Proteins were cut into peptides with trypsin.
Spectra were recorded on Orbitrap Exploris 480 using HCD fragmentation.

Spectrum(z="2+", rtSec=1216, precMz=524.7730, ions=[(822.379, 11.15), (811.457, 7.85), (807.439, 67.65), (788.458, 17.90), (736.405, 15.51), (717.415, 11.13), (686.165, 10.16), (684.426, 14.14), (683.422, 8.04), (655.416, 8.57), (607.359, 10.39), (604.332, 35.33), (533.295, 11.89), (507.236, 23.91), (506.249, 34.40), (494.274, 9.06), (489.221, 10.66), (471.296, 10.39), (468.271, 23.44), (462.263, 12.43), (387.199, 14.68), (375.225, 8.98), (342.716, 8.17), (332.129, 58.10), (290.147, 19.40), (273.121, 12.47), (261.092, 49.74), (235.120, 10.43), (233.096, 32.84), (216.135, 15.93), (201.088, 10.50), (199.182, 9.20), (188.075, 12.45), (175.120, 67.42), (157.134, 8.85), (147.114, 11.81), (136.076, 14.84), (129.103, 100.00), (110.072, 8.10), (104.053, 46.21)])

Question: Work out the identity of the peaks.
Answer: 375.225 y3+ +KLD, 462.263 y4+ +S, 533.295 y5+ +A, 604.332 y6+ +A, 717.415 y7+ +I, 788.458 y8+ +A, 261.092 b2+ +ME, 332.129 b3+ +A, 233.096 a2+, 104.053 M immonium

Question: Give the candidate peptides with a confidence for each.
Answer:
1. MEAIAASKLD 99%